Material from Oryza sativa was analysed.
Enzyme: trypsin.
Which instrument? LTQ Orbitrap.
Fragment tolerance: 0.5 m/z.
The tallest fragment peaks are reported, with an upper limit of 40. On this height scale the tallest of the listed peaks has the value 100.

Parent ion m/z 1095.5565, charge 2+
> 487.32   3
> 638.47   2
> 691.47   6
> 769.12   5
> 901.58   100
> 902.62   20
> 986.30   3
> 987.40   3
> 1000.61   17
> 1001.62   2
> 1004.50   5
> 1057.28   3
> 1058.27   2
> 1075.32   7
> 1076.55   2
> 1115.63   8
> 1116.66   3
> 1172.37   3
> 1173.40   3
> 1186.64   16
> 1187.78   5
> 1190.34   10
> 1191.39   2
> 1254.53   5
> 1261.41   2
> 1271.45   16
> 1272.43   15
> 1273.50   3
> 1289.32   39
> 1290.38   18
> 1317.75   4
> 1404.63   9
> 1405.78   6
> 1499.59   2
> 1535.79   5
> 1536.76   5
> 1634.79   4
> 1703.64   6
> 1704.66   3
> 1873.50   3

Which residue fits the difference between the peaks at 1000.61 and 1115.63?
The separation is 115.02, consistent with aspartate (D) at residue mass 115.03.

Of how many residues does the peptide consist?
22 amino acid residues.

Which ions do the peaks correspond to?
y5 at 487.32, y7 +GF at 691.47, y9 +PL at 901.58, y10 +V at 1000.61, y11 +D at 1115.63, y12 +A at 1186.64, y13 +M at 1317.75, y14 +S at 1404.63, y15 +M at 1535.79, y16 +V at 1634.79, b10 at 1004.50, b11 +A at 1075.32, b12 +D at 1190.34, b13 +V at 1289.32, b15 +PL at 1499.59, b17 +GF at 1703.64, b7-17 at 638.47, b10-18 at 986.30, b10-17 at 987.40, b11-18 at 1057.28, b12-18 at 1172.37, b13-18 at 1271.45, y9 iso1 at 902.62, y10 iso1 at 1001.62, b11-18 iso1 at 1058.27, y11 iso1 at 1116.66, y12 iso1 at 1187.78, b12 iso1 at 1191.39, b13-18 iso1 at 1272.43, b13 iso1 at 1290.38, y14 iso1 at 1405.78, y15 iso1 at 1536.76, b17 iso1 at 1704.66

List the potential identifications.
ANDGVVVMSMADVPLGFGIAAR (0.99)

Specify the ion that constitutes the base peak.
Peak m/z 901.58 -> y9: the last 9 residues (PLGFGIAAR), charge 1+.

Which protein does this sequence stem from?
60S ribosome subunit biogenesis protein NIP7 homolog (P0470D12.109, A0A0P0XAF5), residues 135 to 156 (not unique: other genes encoding it, 1).